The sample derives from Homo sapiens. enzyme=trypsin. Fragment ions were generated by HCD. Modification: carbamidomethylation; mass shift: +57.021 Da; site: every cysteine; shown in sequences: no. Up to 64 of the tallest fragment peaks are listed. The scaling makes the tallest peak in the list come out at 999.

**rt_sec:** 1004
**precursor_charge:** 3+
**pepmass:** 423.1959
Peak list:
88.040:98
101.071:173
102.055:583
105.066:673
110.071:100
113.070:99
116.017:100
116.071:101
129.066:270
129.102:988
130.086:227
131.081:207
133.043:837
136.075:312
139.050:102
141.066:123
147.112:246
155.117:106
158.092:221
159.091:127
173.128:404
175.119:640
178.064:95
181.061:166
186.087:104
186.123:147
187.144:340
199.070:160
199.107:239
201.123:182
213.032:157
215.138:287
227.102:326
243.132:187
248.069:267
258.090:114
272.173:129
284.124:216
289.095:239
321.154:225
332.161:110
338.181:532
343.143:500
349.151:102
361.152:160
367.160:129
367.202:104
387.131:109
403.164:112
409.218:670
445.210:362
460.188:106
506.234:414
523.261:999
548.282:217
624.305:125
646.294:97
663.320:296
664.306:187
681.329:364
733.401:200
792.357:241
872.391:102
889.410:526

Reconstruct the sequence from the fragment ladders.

The 3+ precursor ion, m/z 423.1959, has neutral mass 1266.566 Da.

The y ions, taken from the C-terminus, build up from water plus a proton (19.018):
y1 175.119: +156.101 = R
y2 338.181: +163.062 = Y
y3 409.218: +71.037 = A
y4 523.261: +114.043 = N
y5 624.305: +101.044 = T
y6 681.329: +57.024 = G
Taking the last y ion from MH+ leaves 586.24 = unidentified residues

b series | from N-terminus | start H+ (1.007):
b2 201.123: +200.116 = maybe L/I + S, or T + V; order not shown
b3 361.152: +160.029 = C(+57.02)

The complement of y 681.329 lies 226.10 from b 361.152: maybe E + P; order not shown

These singly charged ions give only part of the sequence: [gap 200.116]C[gap 226.10]GTNAYR.

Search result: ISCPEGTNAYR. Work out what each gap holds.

200.116 Da is IS, whose residues add up to 200.116.
226.10 Da is PE, whose residues add up to 226.095.
Its calculated mass is 1266.566 Da, and the precursor gives 1266.566.

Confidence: confident
Peak assignments: y1 = 175.119; y2 = 338.181; y3 = 409.218; y4 = 523.261; y5 = 624.305; y6 = 681.329; b2 = 201.123; b3 = 361.152; y1-NH3 = 158.092; y2-NH3 = 321.154; y4-NH3 = 506.234; y6-H2O = 663.320; y6-NH3 = 664.306; y6-H2O^2+ = 332.161; y7-H2O = 792.357; y8-H2O = 889.410; y8-H2O^2+ = 445.210; b3-H2O = 343.143; a2 = 173.128; int(NA) = 186.087; int(PE-CO) = 199.107; int(PE) = 227.102; int(SC) = 248.069; int(CP) = 258.090; int(PEG) = 284.124; int(NAY) = 349.151; int(CPE) = 387.131; imm E = 102.055; imm C(cam) = 133.043; imm Y = 136.075